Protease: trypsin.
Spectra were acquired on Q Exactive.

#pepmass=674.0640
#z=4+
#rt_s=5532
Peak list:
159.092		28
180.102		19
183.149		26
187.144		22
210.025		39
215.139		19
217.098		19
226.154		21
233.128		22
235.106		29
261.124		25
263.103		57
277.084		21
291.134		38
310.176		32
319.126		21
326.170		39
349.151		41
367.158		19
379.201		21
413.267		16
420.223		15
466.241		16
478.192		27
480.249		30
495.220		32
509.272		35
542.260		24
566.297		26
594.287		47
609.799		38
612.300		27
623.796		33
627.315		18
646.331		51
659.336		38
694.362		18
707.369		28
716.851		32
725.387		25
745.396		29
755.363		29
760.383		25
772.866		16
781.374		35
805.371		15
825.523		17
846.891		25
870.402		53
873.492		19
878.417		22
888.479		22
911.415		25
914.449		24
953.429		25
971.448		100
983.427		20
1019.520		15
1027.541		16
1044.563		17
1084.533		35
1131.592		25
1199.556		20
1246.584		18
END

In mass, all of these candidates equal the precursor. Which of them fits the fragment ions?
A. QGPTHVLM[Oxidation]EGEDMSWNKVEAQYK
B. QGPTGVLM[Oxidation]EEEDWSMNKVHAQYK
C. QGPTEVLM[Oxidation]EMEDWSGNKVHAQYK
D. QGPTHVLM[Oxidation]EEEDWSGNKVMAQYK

C fits best. Matched b and y ions per candidate: 3 for A, 5 for B, 15 for C and 3 for D.

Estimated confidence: 98%
Peak assignments: 159.092 is imm(W), 310.176 is y(2), 367.158 is b(4)-NH3, 420.223 is y(3)-H2O, 495.220 is b(5)-H2O, 509.272 is y(4), 566.297 is y(10)^2+, 594.287 is b(6)-H2O, 612.300 is b(6), 646.331 is y(5), 659.336 is y(11)^2+, 707.369 is b(7)-H2O, 716.851 is y(12)^2+, 725.387 is b(7), 745.396 is y(6), 772.866 is y(13)-NH3^2+, 781.374 is y(13)^2+, 846.891 is y(14)^2+, 873.492 is y(7), 911.415 is y(15)^2+, 1027.541 is y(9)-NH3, 1044.563 is y(9), 1131.592 is y(10)